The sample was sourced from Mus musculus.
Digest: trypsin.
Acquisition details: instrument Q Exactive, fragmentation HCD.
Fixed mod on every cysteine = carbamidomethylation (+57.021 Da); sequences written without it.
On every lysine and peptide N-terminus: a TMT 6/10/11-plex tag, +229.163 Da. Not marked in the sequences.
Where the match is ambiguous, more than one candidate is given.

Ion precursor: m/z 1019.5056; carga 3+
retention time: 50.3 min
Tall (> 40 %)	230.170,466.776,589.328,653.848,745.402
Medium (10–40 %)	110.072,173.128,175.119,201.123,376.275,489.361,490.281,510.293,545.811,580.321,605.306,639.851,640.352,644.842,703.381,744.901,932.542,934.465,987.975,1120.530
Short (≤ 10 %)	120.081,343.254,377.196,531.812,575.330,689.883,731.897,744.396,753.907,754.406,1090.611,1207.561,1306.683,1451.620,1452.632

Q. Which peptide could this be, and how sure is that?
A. KTEDSASEVTVEDSGESLEDLMAR
Confidence in the match: 99%

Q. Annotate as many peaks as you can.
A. b8++ at 653.85, b4++ at 466.78, b10-H2O++ 13C at 745.40, tag ion at 230.17, b7++ at 589.33, y4+ at 490.28, b10-H2O++ at 744.90, b8-H2O++ at 644.84, b5++ at 510.29, y1+ at 175.12, b9++ at 703.38, b6++ at 545.81, b7-H2O++ at 580.32, int VT-CO at 173.13, y5+ at 605.31, y8+ at 934.47, int VT at 201.12, b4+ at 932.54, y10+ at 1120.53, b8+ at 1306.68, y11+ at 1207.56, y3+ at 377.20, y13+ 13C at 1452.63, y13+ at 1451.62, b6+ at 1090.61, b10++ 13C at 754.41, b10++ at 753.91

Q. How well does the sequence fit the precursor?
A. Using the theoretical m/z of 1019.5042, one obtains an error of +1.3 ppm.

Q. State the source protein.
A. Ubiquitin-like modifier-activating enzyme 5 (Uba5, Q8VE47), residues 376 to 399.